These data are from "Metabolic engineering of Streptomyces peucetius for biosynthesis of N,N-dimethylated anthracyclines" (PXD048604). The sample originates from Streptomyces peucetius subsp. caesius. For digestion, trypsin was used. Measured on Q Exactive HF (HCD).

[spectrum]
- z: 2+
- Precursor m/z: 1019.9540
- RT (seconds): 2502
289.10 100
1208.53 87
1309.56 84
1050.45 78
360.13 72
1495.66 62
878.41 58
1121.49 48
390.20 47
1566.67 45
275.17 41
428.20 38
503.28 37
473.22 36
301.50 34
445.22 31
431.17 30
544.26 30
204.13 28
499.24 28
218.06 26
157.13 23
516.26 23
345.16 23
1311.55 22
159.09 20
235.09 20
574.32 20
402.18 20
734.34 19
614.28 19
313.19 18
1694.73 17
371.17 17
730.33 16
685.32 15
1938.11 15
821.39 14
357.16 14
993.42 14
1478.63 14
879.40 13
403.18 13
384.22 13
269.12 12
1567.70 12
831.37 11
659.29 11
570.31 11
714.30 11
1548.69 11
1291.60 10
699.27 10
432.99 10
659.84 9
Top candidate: ALC(+57.02)GAAWTSAGDGSC(+57.02)ALDAGK (secure, 99%)
Modified residues: carbamidomethylation on C3 and carbamidomethylation on C15
Monoisotopic mass: 2037.8884 Da
Bond coverage: 17 of 20
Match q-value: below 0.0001
Neutral mass: 2037.893 Da
Order not fixed by the main ion series: A1-C3, G20-K21
Ion assignments: 289.10 int. C(+57.02)GA, 1208.53 y13, 1309.56 y14, 1050.45 y11, 360.13 int. C(+57.02)GAA, 1495.66 y15, 878.41 y9, 1121.49 y12, 390.20 y4, 1566.67 y16, 275.17 y3, 503.28 y5, 473.22 b5, 445.22 a5, 544.26 b6, 204.13 y2, 218.06 int. C(+57.02)G, 157.13 a2, 345.16 b3, 159.09 Imm-W, 574.32 y6, 402.18 b4, 734.34 y7, 1694.73 y18, 730.33 b7, 821.39 y8, 993.42 y10, 1478.63 y15-NH3, 831.37 b8, 1548.69 y16-H2O